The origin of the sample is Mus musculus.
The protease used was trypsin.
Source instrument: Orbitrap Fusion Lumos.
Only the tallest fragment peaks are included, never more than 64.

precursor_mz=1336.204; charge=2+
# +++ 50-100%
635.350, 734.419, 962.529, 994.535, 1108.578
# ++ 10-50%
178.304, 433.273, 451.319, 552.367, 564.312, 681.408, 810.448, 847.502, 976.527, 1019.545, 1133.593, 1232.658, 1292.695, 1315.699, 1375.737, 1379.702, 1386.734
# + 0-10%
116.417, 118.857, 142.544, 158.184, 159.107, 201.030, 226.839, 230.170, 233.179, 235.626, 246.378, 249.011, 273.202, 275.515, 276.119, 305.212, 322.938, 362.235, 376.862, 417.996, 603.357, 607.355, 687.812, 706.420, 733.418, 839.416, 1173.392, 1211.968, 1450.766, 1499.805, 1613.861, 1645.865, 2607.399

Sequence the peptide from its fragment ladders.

For the precursor at m/z 1336.204 in charge state 2+, the neutral mass is 2670.393 Da.

y series, C-terminal residue first, counted from water plus a proton (19.018):
y1 451.319: +432.301 = K(+304.21)
y2 552.367: +101.048 = T
y3 681.408: +129.041 = E
y4 810.448: +129.040 = E
y6 994.535: +184.087 = possibly P + S
y7 1108.578: +114.043 = N
y9 1292.695: +184.117 = possibly A + L/I
Difference between MH+ and the last y ion: 1378.71 = residues left unassigned

Starting from a proton (1.007), the b series reads from the N-terminus:
b1 362.235: +361.228 = G with the terminal +304.21
b2 433.273: +71.038 = A
b3 564.312: +131.039 = M
b4 635.350: +71.038 = A
b5 734.419: +99.069 = V
b6 847.502: +113.083 = L/I
b7 962.529: +115.027 = D
b8 1019.545: +57.016 = G
b9 1133.593: +114.048 = N
b10 1232.658: +99.065 = V
b11 1379.702: +147.044 = M(+15.99)

So far the sequence reads [+304.2071]-GAMAVLDGNVM[+15.9949][184.117 Da]N[184.087 Da]EETK[+304.2071], with masses in place of the unread parts. L stands for leucine or isoleucine, which have the same mass.

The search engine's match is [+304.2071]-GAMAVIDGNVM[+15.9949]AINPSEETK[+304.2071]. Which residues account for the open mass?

184.117: AI, 184.121 by calculation
184.087: PS, 184.085 by calculation
The peptide's calculated mass is 2670.385 Da.

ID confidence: 99%
Peak identities: 994.535 is y6 | 734.419 is b5 | 962.529 is b7 | 635.350 is b4 | 1108.578 is y7 | 564.312 is b3 | 847.502 is b6 | 552.367 is y2 | 451.319 is y1 | 1232.658 is b10 | 681.408 is y3 | 1133.593 is b9 | 433.273 is b2 | 1292.695 is y9 | 1375.737 is y10-CH4SO | 976.527 is y6-H2O | 1386.734 is b12-CH4SO | 1379.702 is b11 | 810.448 is y4 | 1315.699 is b11-CH4SO | 1019.545 is b8 | 362.235 is b1 | 1645.865 is y13-CH4SO | 706.420 is a5 | 607.355 is a4 | 1613.861 is b14-CH4SO | 305.212 is tag ion